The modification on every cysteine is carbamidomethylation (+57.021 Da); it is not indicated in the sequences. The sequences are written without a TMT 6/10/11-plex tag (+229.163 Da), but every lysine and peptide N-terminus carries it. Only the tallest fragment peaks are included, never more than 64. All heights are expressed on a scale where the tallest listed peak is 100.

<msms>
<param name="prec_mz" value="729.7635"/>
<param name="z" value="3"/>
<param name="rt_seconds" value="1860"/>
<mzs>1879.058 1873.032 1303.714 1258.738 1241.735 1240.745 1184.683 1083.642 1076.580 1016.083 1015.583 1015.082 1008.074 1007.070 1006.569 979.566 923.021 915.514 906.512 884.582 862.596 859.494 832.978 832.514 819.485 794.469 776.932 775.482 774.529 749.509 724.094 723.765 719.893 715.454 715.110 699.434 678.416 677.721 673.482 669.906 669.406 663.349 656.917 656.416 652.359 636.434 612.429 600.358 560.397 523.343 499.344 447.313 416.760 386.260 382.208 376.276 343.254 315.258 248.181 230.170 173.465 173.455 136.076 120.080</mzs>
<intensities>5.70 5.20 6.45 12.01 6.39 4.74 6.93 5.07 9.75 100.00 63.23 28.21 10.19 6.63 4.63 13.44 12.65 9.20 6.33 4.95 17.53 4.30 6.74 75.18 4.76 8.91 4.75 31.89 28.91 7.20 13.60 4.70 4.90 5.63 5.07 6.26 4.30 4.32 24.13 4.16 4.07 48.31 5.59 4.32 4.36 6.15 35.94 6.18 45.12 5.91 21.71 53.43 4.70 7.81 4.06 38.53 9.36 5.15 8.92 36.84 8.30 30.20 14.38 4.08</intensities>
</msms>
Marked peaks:
- 120.080: F immonium
- 230.170: intact tag
- 315.258: a1
- 343.254: b1
- 376.276: y1
- 523.343: y2
- 600.358: b3
- 636.434: y3
- 663.349: b7^2
- 719.893: b8^2
- 723.765: parent-H2O^3
- 724.094: parent-NH3^3
- 749.509: y4
- 794.469: y9^2
- 832.978: b10^2
- 862.596: y5
- 906.512: b11^2
- 923.021: y11^2
Best candidate: LQEACKDILLFK with a sodium ion in place of a proton (+21.982 Da); the site is not settled
Match confidence: probable
Alternatives: none
Observed mass: 2186.269 Da

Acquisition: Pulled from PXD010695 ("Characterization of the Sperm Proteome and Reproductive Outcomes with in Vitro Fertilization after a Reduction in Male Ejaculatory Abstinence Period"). Sample organism: Homo sapiens. Experimental condition: material: sperm from semen; clinical group: normal. The protease used was trypsin. Run on Orbitrap Fusion, fragmented with HCD.